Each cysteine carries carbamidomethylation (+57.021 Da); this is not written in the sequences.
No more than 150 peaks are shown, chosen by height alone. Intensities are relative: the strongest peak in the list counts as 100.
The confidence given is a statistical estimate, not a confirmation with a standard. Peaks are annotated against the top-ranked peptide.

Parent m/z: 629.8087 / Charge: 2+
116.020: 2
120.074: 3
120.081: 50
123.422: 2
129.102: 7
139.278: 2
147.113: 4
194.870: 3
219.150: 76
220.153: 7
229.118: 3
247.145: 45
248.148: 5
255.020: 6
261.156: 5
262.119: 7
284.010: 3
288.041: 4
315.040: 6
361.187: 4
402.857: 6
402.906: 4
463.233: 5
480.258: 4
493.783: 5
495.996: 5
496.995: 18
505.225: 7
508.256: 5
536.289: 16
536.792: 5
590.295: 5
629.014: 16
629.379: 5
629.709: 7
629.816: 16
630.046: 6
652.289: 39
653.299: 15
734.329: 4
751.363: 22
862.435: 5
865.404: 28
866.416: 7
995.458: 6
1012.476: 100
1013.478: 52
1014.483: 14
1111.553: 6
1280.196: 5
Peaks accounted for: 120.08 [immonium F], 129.10 [y1-H2O], 147.11 [y1], 219.15 [a2], 220.15 [a2 M+1], 247.15 [b2], 248.15 [b2 M+1], 261.16 [y2], 262.12 [internal-FN], 361.19 [internal-VFN], 480.26 [a4], 505.23 [y4], 508.26 [b4], 590.30 [b5-NH3], 652.29 [y5], 653.30 [y5 M+1], 751.36 [y6], 865.40 [y7], 995.46 [y8-NH3], 1012.48 [y8], 1013.48 [y8 M+1], 1014.48 [y8 M+2], 1111.55 [y9]
Candidate: FVFNVFDENK
Match probability: 0.99
Modified residues: none; Elemental formula: C60H83N13O17; Mass error: -0.1 ppm; Explained intensity: 75%; Cleavages seen: 8 of 9

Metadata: Sample organism: Homo sapiens. Note that fragmentation was by HCD.